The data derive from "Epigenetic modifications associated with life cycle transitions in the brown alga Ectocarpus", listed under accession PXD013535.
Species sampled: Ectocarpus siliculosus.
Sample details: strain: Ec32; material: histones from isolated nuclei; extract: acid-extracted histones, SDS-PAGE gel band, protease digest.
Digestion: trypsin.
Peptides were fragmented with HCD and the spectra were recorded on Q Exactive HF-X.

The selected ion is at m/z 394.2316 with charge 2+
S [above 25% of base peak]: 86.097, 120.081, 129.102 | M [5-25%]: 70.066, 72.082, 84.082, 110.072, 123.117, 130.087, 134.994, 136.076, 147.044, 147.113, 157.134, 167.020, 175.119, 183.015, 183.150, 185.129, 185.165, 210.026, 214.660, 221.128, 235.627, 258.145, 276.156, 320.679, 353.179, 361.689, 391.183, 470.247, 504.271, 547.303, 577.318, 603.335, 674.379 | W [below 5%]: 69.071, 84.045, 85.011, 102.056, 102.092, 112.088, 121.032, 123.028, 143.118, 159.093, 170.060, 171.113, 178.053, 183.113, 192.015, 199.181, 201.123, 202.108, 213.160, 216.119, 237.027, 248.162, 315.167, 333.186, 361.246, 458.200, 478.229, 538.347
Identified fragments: 72.08 -> Imm-V, 84.05 -> Imm-E-18, 84.08 -> Imm-K-17, 86.10 -> Imm-L/I, 102.06 -> Imm-E, 129.10 -> y1-18, 130.09 -> y1-17, 147.11 -> y1, 157.13 -> a2, 185.13 -> b2, 258.15 -> y2-18, 276.16 -> y2, 391.18 -> y3, 504.27 -> y4, 603.34 -> y5, 674.38 -> y6
Top hit: IAVLDEK, high
PTMs: none
Calculated monoisotopic mass: 786.4487 Da
Error: -0.1 ppm
Intensity explained: 45%
Bonds covered: 6 of 6
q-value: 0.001
Organism: Ectocarpus siliculosus
Order not shown by the fragments: none